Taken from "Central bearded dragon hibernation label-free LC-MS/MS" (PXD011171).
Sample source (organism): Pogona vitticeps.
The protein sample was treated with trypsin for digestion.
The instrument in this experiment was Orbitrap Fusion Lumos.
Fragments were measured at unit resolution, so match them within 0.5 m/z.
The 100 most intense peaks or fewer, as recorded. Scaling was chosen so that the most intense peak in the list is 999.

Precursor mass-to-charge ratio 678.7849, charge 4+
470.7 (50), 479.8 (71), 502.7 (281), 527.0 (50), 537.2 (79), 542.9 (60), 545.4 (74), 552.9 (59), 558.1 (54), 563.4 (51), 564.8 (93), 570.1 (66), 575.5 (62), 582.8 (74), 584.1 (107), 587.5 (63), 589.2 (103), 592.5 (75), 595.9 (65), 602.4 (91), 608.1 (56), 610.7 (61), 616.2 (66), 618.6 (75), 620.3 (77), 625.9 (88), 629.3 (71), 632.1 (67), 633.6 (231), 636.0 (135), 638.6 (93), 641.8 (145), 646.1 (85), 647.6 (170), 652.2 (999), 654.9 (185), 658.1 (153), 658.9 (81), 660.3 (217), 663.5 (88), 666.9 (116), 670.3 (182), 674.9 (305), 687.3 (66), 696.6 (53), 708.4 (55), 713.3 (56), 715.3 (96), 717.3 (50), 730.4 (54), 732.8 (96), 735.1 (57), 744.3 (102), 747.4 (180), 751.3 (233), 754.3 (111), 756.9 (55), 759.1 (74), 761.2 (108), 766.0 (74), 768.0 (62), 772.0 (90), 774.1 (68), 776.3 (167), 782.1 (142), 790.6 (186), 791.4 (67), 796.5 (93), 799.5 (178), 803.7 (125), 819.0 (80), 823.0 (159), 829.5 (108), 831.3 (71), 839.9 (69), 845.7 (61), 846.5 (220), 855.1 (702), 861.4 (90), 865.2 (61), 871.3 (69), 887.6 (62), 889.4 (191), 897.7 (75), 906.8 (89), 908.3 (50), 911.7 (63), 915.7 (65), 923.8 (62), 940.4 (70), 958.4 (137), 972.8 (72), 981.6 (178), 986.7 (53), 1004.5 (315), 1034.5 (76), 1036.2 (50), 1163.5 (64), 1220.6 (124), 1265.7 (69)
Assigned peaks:
575.5 y5
747.4 y7
1004.5 y9
796.5 y14++
839.9 y15++
981.6 y18++
654.9 y18+++
751.3 b6
1034.5 b9
855.1 b15++
782.1 b14-H2O++
Proposed peptide: KM[+15.9949]EDC[+57.0215]APADSRESSQPC[+57.0215]ATDSEKP
Confidence: 90%
Other candidates: none found
Modified residues: oxidation on M2, carbamidomethylation on C5 and carbamidomethylation on C17 | Error: -0.2 ppm | Share of listed intensity explained: 19% | Protein match: Alpha-2-antiplasmin (SERPINF2, A0A6J0UEP6) | Taxon: Pogona vitticeps | Order not fixed by the main ion series: K1-A6, P7-D9, R11-Q15, P16-C17, A18-T19, D20-P24